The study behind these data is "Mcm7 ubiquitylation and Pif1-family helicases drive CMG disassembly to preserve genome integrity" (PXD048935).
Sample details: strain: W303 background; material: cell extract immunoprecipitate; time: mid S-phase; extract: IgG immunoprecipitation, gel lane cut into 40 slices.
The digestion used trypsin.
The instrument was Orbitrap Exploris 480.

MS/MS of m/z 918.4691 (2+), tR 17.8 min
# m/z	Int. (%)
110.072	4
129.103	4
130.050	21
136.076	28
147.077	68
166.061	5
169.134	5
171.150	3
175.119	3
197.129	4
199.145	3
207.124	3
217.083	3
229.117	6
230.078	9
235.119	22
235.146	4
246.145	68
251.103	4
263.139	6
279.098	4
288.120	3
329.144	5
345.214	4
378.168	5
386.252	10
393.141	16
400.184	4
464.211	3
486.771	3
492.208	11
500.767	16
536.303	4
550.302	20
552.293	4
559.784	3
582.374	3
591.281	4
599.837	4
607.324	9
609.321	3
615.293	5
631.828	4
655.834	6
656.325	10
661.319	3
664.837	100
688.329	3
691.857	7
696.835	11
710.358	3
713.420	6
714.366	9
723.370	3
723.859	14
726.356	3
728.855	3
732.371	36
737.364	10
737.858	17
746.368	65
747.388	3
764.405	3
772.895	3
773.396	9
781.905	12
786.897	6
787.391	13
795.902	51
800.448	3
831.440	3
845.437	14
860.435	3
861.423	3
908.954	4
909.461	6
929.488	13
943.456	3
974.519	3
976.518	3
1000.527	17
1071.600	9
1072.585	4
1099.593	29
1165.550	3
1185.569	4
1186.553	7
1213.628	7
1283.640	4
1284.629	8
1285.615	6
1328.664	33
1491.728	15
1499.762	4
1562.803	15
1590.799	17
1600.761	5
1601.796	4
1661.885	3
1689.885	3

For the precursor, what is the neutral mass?
Evaluating 2 × (m/z − 1.00728) gives 1834.924 Da.

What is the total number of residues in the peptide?
Residues: 16.

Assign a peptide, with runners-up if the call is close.
TKRPVMSEAVNDYVVQ (99%)

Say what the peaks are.
147.077 is y1 | 246.145 is y2 | 345.214 is y3 | 386.252 is b3 | 582.374 is b5 | 713.420 is b6 | 800.448 is b7 | 929.488 is b8 | 1000.527 is b9 | 500.767 is b9++ | 1099.593 is b10 | 550.302 is b10++ | 1213.628 is b11 | 607.324 is b11++ | 1328.664 is b12 | 664.837 is b12++ | 1491.728 is b13 | 746.368 is b13++ | 1590.799 is b14 | 795.902 is b14++ | 845.437 is b15++ | 130.050 is y1-NH3 | 229.117 is y2-NH3 | 655.834 is b12-H2O++ | 656.325 is b12-NH3++ | 737.364 is b13-H2O++ | 737.858 is b13-NH3++ | 786.897 is b14-H2O++ | 787.391 is b14-NH3++ | 1071.600 is a10 | 1562.803 is a14 | 909.461 is precursor-H2O++ | 169.134 is int(PV-CO) | 171.150 is int(VV-CO) | 197.129 is int(PV) | 199.145 is int(VV) | 217.083 is int(SE) | 230.078 is int(ND) | 235.146 is int(YV-CO) | 251.103 is int(DY-CO) | 263.139 is int(YV) | 279.098 is int(DY) | 288.120 is int(SEA) | 329.144 is int(VND) | 378.168 is int(DYV) | 393.141 is int(NDY) | 400.184 is int(AVND) | 492.208 is int(VNDY) | 136.076 is imm. Y

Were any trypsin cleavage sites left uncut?
1 altogether: after K2.

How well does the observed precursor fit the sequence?
Theoretical m/z = 918.4696, thus error = -0.6 ppm.

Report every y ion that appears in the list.
y1, y2 and y3.